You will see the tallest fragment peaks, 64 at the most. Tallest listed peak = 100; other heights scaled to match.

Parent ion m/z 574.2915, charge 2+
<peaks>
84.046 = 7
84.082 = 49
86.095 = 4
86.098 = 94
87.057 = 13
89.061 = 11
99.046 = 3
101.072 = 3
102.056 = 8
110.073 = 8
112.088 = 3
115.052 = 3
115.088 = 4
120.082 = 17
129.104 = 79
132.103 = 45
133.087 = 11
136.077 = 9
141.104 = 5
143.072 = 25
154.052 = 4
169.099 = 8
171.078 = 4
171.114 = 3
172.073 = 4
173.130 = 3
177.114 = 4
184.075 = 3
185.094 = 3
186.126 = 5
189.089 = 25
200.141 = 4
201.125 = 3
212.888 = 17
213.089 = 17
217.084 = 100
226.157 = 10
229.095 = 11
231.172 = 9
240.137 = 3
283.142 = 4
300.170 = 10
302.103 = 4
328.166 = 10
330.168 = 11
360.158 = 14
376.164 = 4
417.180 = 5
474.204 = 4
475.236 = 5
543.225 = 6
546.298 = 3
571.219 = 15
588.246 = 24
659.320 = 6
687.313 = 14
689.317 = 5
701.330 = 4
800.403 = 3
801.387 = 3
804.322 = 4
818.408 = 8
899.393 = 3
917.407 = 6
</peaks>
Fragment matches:
- immonium E-H2O, 84.046
- immonium L/I, 86.098
- immonium N, 87.057
- immonium E, 102.056
- internal GG, 115.052
- immonium F, 120.082
- y1+, 132.103
- internal GN, 172.073
- internal PD-CO, 185.094
- a2+, 189.089
- internal PD, 213.089
- b2+, 217.084
- internal GGN, 229.095
- y2+, 231.172
- internal GGNV, 328.166
- b3+, 330.168
- internal PDF, 360.158
- internal FGGN, 376.164
- internal PDFG, 417.180
- internal PDFGG, 474.204
- internal PDFGGN, 588.246
- b6+, 689.317
- y8-H2O+, 800.403
- y8-NH3+, 801.387
- y8+, 818.408
- b9-H2O+, 899.393
- b9+, 917.407
Candidates:
* SELPDFGGNVL | 0.99
Modified residues: none
Chemical formula: C51H78N12O18
Explained intensity: 56%
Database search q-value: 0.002
Protein: Protein transport protein Sec16A (SEC16A, O15027)
Location: 729-739
Organism: Homo sapiens
Residues the ladder does not order: S1-E2, P4-F6, G7-N9

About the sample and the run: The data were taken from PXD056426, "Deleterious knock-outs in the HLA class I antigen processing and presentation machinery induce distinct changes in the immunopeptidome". Species of origin: Homo sapiens. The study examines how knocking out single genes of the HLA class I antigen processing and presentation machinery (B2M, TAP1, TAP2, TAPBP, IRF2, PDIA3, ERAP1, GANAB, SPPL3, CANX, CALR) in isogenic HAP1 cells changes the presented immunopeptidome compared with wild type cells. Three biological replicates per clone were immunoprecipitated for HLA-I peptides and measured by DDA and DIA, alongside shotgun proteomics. Sample conditions: strain: HAP1; material: cultured cells; extract: HLA class I immunopeptides (W6/32 immunoprecipitation). No enzymatic digestion preceded the measurement of these peptides. Mass spectrometer: Q Exactive HF. Fragmentation method: HCD.